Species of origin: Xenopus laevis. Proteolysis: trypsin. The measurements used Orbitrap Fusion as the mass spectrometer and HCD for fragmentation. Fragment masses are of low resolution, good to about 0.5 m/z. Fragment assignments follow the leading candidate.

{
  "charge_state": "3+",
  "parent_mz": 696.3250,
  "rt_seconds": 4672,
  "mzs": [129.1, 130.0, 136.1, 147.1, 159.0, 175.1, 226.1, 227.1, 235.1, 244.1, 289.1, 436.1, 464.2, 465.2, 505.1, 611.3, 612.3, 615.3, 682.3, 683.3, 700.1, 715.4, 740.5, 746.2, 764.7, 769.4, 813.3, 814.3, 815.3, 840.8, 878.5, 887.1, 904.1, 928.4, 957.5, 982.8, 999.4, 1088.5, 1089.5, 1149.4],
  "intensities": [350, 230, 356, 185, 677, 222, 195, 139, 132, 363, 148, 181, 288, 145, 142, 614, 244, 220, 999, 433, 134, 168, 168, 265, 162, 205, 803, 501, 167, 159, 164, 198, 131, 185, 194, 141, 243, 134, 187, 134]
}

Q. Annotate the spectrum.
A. imm. W = 159.0, y1 = 175.1, y4 = 464.2, y5 = 611.3, y5 isotope = 612.3, b5 = 615.3, y6 = 682.3, y6 isotope = 683.3, b6 = 746.2, y7 = 813.3, y7 isotope = 814.3, y8 = 999.4, b9 = 1088.5

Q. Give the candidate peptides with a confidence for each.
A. LKEEDMVNEWMAFSTTR
How sure: very high

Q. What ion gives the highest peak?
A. m/z 682.3, ion y6, the last 6 residues (AFSTTR), charge 1+.

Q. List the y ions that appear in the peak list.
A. y1, y4, y5, y6, y7 and y8.

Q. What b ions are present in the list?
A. b5, b6 and b9.